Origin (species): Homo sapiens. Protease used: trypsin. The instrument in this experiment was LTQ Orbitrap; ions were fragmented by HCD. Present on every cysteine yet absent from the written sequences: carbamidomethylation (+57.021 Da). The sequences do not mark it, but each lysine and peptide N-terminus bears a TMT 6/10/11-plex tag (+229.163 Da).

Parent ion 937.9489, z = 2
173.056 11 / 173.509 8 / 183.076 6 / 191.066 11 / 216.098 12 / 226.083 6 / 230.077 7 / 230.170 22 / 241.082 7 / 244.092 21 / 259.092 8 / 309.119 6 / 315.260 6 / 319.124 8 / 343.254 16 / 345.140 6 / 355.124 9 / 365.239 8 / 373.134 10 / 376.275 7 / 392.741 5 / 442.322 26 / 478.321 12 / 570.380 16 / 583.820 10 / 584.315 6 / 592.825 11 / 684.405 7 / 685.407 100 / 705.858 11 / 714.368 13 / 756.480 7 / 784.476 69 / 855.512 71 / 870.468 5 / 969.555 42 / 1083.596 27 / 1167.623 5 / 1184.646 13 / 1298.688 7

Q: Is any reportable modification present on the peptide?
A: Negative.

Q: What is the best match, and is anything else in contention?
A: LVQDVANNTNEEAGDG
Match probability: 99%

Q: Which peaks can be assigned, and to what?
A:
m/z 173.056: y2-H2O
m/z 191.066: y2
m/z 216.098: int. NT
m/z 230.077: y3-H2O
m/z 230.170: cleaved tag
m/z 241.082: int. EE-H2O
m/z 244.092: int. QD
m/z 259.092: int. EE
m/z 315.260: a1
m/z 319.124: y4
m/z 343.254: b1
m/z 345.140: int. TNE
m/z 355.124: int. NEE-H2O
m/z 373.134: int. NEE
m/z 442.322: b2
m/z 570.380: b3
m/z 685.407: b4
m/z 756.480: a5
m/z 784.476: b5
m/z 855.512: b6
m/z 969.555: b7
m/z 1083.596: b8
m/z 1167.623: b9-NH3
m/z 1184.646: b9
m/z 1298.688: b10